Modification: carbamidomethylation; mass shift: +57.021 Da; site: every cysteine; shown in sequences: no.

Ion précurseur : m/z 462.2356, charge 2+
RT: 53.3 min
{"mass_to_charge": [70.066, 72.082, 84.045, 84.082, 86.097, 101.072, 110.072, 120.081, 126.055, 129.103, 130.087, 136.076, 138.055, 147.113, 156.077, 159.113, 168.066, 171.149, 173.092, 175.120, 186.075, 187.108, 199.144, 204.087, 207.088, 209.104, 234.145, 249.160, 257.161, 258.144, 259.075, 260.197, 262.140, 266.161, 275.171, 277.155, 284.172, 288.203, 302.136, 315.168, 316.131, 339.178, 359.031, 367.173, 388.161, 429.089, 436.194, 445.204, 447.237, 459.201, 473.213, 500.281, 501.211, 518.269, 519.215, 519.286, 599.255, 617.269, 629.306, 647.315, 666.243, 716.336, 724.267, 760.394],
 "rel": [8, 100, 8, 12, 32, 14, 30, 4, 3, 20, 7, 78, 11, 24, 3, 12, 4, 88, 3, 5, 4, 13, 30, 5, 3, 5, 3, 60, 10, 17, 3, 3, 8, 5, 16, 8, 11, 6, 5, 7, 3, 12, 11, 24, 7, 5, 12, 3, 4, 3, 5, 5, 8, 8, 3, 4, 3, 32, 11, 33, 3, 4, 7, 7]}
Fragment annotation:
m/z 136.076: Y immonium
m/z 249.160: a2
m/z 647.315: y5
m/z 86.097: L/I immonium
m/z 110.072: H immonium
m/z 147.113: y1
m/z 129.103: y1-H2O
m/z 84.082: K-NH3 immonium
m/z 629.306: y5-H2O
m/z 284.172: y2
m/z 277.155: b2
m/z 501.211: int(EAYH)
m/z 84.045: E-H2O immonium
m/z 518.269: y4
m/z 130.087: y1-NH3
m/z 760.394: y6
m/z 266.161: y2-H2O
m/z 447.237: y3
Putative IDs:
1. YIEAYHK: firm
Modifications: none; Formula: C44H62N10O12; Cleavages seen: 6 of 6; Stretches of unproven order: none

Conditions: Species sampled: Saccharomyces cerevisiae. Recorded for this sample: treatment: anti-FLAG pull-down (bait Xrn1-FLAG); extract: SDS-PAGE in-gel tryptic digest. Cleaved with trypsin. Note that the data were acquired on Q Exactive with HCD fragmentation.